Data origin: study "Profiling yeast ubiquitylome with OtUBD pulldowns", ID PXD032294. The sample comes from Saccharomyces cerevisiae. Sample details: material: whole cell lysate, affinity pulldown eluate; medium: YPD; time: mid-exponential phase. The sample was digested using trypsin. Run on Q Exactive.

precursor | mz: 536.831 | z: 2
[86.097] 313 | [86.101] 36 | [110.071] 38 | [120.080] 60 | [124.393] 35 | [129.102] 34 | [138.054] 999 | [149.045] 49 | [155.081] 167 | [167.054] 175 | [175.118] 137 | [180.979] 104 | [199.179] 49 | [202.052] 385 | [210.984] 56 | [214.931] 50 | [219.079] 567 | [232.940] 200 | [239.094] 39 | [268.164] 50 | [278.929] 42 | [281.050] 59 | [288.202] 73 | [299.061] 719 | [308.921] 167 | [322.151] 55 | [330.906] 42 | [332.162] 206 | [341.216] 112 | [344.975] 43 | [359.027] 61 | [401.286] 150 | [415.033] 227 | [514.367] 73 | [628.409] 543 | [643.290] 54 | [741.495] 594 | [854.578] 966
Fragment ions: L/I immonium (86.097), b2-CH4SO (155.081), y1 (175.118), b2 (219.079), b3-CH4SO (268.164), y2 (288.202), b3 (332.162), internal LIN (341.216), y3 (401.286), y4 (514.367), y5 (628.409), y6 (741.495), y7 (854.578)
Proposed sequence: AM[+15.9949]LINLILR
Assignment confidence: 0.99
Other possibilities: none close
Cleavages seen: 7 of 8; Protein match: 26S proteasome regulatory subunit RPN3 (RPN3, P40016); Protein positions: 231-239; Neutral mass: 1071.647 Da; Stretches of unproven order: A1-M2